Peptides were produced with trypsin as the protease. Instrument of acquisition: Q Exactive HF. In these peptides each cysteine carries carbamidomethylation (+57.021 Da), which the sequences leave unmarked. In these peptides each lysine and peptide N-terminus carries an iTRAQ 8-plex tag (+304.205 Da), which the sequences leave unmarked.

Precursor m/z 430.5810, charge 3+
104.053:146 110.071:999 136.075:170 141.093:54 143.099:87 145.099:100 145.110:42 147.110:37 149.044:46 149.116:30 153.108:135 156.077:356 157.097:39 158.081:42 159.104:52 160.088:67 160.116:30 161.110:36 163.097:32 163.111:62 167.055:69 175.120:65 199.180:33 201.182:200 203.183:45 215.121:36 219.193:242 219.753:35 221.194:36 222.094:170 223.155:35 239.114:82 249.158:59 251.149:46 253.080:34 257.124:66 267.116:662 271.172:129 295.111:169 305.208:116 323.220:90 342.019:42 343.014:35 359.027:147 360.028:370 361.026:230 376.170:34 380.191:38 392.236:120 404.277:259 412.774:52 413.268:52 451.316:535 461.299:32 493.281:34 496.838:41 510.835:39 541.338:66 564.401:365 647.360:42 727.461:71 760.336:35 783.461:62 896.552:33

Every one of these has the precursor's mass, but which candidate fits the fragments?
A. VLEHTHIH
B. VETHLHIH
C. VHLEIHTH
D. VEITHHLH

Pick C, VHLEIHTH. Series b and y, matched ions: 4 for A, 2 for B, 8 for C and 2 for D.

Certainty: secure, 98%
Assigned peaks: 110.07 (Imm-H) | 156.08 (y1) | 239.11 (y2-H2O) | 257.12 (y2) | 271.17 (b2^2) | 376.17 (y3-H2O) | 380.19 (internal HLE) | 392.24 (b4^2) | 404.28 (b1) | 541.34 (b2) | 783.46 (b4) | 896.55 (b5)